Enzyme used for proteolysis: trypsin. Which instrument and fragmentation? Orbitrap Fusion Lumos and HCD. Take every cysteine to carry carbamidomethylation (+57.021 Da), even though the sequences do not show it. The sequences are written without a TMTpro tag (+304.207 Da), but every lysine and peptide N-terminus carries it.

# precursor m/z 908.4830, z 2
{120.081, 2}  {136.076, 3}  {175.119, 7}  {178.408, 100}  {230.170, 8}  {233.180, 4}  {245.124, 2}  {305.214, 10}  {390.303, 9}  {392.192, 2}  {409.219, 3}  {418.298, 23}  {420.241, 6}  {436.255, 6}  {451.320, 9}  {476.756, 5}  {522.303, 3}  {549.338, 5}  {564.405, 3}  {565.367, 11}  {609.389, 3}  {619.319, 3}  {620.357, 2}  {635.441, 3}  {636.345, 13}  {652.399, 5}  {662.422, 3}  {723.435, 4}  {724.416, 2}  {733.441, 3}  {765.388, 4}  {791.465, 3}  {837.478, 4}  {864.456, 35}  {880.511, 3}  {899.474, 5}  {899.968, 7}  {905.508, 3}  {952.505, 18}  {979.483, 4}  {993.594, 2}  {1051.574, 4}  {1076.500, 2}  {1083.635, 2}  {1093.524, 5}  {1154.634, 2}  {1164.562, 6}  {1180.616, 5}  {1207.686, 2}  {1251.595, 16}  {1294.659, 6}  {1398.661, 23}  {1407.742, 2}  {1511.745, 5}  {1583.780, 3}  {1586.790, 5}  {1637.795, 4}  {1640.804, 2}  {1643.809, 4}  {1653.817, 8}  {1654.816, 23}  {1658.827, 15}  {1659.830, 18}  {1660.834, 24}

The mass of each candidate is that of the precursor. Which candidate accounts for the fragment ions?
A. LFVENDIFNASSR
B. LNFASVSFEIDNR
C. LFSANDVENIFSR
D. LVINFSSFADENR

C, namely LFSANDVENIFSR. Matched b and y ion counts: 5 for A, 5 for B, 21 for C and 3 for D.

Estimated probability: 99%
Interpreted peaks:
| m/z | ion |
|---|---|
| 120.081 | immonium F |
| 175.119 | y1 |
| 245.124 | y2-17 |
| 305.214 | whole tag |
| 390.303 | a1 |
| 392.192 | y3-17 |
| 409.219 | y3 |
| 418.298 | b1 |
| 522.303 | y4 |
| 565.367 | b2 |
| 619.319 | y5-17 |
| 636.345 | y5 |
| 652.399 | b3 |
| 723.435 | b4 |
| 765.388 | y6 |
| 837.478 | b5 |
| 864.456 | y7 |
| 899.474 | prec-18(2+) |
| 899.968 | prec-17(2+) |
| 952.505 | b6 |
| 979.483 | y8 |
| 1051.574 | b7 |
| 1076.500 | y9-17 |
| 1093.524 | y9 |
| 1164.562 | y10 |
| 1180.616 | b8 |
| 1251.595 | y11 |
| 1294.659 | b9 |
| 1398.661 | y12 |
| 1407.742 | b10 |